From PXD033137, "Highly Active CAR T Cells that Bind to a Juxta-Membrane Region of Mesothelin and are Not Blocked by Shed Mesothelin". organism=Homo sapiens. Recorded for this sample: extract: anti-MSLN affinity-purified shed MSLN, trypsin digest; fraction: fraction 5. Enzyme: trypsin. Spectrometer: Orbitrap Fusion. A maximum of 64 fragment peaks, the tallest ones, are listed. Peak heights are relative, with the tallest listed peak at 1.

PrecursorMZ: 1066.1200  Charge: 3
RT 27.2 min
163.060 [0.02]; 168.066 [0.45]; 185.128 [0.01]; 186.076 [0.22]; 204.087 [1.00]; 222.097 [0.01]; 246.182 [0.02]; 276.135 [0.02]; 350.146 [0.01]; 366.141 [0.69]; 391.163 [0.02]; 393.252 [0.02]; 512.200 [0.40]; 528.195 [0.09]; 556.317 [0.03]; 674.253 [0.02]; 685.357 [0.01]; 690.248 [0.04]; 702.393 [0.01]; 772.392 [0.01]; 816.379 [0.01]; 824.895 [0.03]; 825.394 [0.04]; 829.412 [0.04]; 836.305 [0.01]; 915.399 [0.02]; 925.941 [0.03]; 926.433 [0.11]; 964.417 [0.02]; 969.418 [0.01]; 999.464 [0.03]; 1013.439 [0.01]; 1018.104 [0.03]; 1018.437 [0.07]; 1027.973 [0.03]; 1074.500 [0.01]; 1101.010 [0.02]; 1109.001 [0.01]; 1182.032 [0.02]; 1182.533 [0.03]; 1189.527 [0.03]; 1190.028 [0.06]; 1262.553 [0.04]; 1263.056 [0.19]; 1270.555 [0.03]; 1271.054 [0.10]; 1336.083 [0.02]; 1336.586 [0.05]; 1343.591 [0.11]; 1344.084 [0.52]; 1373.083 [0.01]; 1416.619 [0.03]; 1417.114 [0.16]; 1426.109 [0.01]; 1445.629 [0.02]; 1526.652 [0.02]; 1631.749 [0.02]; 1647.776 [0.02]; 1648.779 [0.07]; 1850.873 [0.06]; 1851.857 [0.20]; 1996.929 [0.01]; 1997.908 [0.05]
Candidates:
  LAFQNMNGSEYFVK plus an N-glycan near 1549 Da; its composition is open, 0.90
Observed mass: 3195.338 Da
Ion assignments:
246.182 → y2 +VK
393.252 → y3 +F
556.317 → y4 +Y
685.357 → y5 +E
772.392 → y6 +S
829.412 → y7 +G
1074.500 → y9 +MN
185.128 → b2 +LA
926.433 → y8-17
168.066 → oxonium HexNAc-2H2O
186.076 → oxonium HexNAc-H2O
204.087 → oxonium HexNAc
366.141 → oxonium HexHexNAc
528.195 → oxonium Hex2HexNAc
925.941 → Y1^2+
1189.527 → Y4^2+
1270.555 → Y5^2+
1647.776 → Y0
1850.873 → Y1
276.135 → internal FQ
1190.028 → Y4^2+ M+1